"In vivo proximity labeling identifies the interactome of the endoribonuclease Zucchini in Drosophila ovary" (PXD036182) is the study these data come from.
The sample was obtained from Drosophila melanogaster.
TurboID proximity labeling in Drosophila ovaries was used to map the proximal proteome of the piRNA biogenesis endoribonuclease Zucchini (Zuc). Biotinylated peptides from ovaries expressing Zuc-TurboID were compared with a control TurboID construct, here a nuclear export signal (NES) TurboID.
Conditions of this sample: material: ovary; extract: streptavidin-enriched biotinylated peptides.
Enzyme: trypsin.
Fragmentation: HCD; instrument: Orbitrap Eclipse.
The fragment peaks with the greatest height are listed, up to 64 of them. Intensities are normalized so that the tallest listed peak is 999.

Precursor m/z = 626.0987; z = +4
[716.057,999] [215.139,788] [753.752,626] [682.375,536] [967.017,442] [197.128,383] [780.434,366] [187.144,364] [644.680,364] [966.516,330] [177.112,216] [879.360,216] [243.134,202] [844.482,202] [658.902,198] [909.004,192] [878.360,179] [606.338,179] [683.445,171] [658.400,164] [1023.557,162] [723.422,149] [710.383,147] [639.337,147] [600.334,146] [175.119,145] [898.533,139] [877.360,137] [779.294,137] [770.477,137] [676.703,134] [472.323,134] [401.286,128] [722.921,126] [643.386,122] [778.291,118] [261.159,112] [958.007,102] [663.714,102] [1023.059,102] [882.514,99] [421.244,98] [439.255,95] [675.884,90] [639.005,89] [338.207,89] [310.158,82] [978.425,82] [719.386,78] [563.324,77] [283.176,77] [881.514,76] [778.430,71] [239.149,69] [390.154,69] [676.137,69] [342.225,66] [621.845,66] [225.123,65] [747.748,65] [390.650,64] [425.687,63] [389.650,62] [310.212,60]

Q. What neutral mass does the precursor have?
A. Subtract 1.00728 from the m/z and multiply the result by 4: 2500.366 Da.

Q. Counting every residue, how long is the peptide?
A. Its length is 21 residues.

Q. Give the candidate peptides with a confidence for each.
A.
  ELLTLDEKDEKRLFQGNALLR, near certain, 99%

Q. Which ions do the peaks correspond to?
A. y1 +R (175.119), y3 +LL (401.286), y4 +A (472.323), y6 +GN (643.386), y11^2 (658.400), y12^2 +E (722.921), y13^2 +D (780.434), y14^2 +K (844.482), y14^3 (563.324), y15^2 +E (909.004), y15^3 (606.338), y16^2 +D (966.516), y16^3 (644.680), y17^2 +L (1023.059), y17^3 (682.375), y18^3 +T (716.057), y19^3 +L (753.752), b2 +EL (243.134), b16^3 (639.337), y16-NH3^2 (958.007), b2-H2O (225.123), b3-H2O (338.207), b4-H2O (439.255), a2 (215.139), parent-NH3^4 (621.845), internal LF (261.159), y11^2 M+1 (658.902), y12^2 M+1 (723.422), y16^2 M+1 (967.017), y17^2 M+1 (1023.557)

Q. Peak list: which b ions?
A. b2 and b16.

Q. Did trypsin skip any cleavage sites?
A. Missed after K8, K11 and R12; count 3.

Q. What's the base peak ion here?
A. Ion: y18^3. m/z: 716.057. Corresponds to the last 18 residues (TLDEKDEKRLFQGNALLR), charge 3+.

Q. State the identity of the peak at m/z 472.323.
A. m/z 472.323 = y4; the last 4 residues (ALLR), charge 1+.